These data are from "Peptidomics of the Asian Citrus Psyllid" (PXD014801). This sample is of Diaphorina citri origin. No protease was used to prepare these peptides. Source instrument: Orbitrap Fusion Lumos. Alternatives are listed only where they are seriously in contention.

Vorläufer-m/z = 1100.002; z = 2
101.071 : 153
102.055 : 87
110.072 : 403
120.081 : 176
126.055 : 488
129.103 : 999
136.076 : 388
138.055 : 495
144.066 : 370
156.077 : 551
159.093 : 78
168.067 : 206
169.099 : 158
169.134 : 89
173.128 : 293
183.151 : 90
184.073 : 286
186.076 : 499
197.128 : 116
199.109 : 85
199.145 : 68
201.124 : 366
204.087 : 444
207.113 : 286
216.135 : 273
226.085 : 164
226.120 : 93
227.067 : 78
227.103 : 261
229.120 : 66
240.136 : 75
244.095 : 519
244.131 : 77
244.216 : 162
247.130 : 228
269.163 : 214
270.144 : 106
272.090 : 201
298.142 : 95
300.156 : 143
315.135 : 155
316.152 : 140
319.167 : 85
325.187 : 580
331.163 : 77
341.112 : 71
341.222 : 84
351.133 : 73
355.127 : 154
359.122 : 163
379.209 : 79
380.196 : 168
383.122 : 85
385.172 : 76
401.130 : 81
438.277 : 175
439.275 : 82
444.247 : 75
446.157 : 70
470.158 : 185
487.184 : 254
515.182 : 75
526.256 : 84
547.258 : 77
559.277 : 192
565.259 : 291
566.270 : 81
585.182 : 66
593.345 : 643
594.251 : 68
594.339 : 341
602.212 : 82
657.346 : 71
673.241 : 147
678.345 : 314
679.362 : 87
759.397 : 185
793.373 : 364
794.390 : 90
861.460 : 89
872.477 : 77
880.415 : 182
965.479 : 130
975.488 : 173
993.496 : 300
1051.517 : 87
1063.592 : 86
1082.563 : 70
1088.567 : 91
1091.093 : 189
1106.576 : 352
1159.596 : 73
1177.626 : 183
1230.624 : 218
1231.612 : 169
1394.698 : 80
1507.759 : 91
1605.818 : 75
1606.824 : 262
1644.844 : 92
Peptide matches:
1. AYSKDLDSLLADQNEDSSID (90%)
Mods: none
Chemical formula: C91H143N23O40
Theoretical neutral mass: 2197.9863 Da
Intensity explained: 20%
Protein match: Allatostatins (LOC103513243, A0A2U9PG55)
Precursor neutral mass: 2197.989 Da
Peak annotations:
ion	m/z
Q immonium	101.071
E immonium	102.055
Y immonium	136.076
a2	207.113
y2-H2O	229.120
y2	247.130
y3-H2O	316.152
b5-H2O	547.258
b5	565.259
b6	678.345
b7	793.373
b8	880.415
b9-H2O	975.488
b9	993.496
b10-H2O	1088.567
b10	1106.576
b11-H2O	1159.596
b11	1177.626